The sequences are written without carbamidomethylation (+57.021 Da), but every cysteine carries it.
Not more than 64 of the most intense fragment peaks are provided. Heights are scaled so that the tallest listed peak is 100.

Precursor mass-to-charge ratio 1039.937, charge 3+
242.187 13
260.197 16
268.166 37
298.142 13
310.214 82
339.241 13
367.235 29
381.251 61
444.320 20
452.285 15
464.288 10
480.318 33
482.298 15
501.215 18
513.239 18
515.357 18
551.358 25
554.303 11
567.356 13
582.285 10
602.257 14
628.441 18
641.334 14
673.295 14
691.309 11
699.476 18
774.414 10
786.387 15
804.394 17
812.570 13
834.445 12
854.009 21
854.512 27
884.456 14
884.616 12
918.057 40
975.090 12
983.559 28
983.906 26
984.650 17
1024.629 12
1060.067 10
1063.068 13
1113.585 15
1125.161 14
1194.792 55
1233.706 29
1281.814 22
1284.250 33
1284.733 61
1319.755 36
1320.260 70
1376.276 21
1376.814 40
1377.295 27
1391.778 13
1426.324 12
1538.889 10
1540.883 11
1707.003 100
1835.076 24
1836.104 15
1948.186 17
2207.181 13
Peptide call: VAPVLATGCTTVIKPAEQSPLTALALAALIK (99%)
Calculated mass: 3116.7883 Da
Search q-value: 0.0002
Protein's organism: Galleria mellonella
Precursor neutral mass: 3116.789 Da
Residues the ladder does not order: V1-P3, G8-V12, P15-Q18, P20-L21, T22-A23, A28-L29, I30-K31
Marked peaks: 260.197 is y2 +IK; 444.320 is y4 +AL; 515.357 is y5 +A; 628.441 is y6 +L; 699.476 is y7 +A; 812.570 is y8 +L; 984.650 is y10 +TA; 1194.792 is y12 +PL; 1281.814 is y13 +S; 1707.003 is y17; 854.009 is y17^2; 918.057 is y18^2 +K; 1948.186 is y19 +I; 1233.706 is y24^2; 1284.250 is y25^2 +T; 1319.755 is y26^2 +A; 1376.276 is y27^2 +L; 268.166 is b3 +VAP; 367.235 is b4 +V; 480.318 is b5 +L; 551.358 is b6 +A; 242.187 is y2-H2O; 339.241 is a4; 298.142 is int PAE; 310.214 is int PVL; 381.251 is int APVL; 482.298 is int PVLAT; 854.512 is y17^2 13C; 1320.260 is y26^2 13C

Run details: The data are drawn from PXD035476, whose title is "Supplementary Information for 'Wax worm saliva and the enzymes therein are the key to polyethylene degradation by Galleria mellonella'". Source species: Galleria mellonella. Saliva diluted in Tris-Cl/NaCl/DTT/glycerol buffer; tryptic peptides separated on Easy-nLC 1000 with PepMap C18 (15 cm), 60 min gradient; Q Exactive HF, data-dependent top-15 HCD, positive mode; Sequest/Proteome Discoverer search. Sample conditions: material: saliva; time: larva; medium: beeswax. The enzyme used for digestion was trypsin. Measurements were performed with Q Exactive HF as the instrument.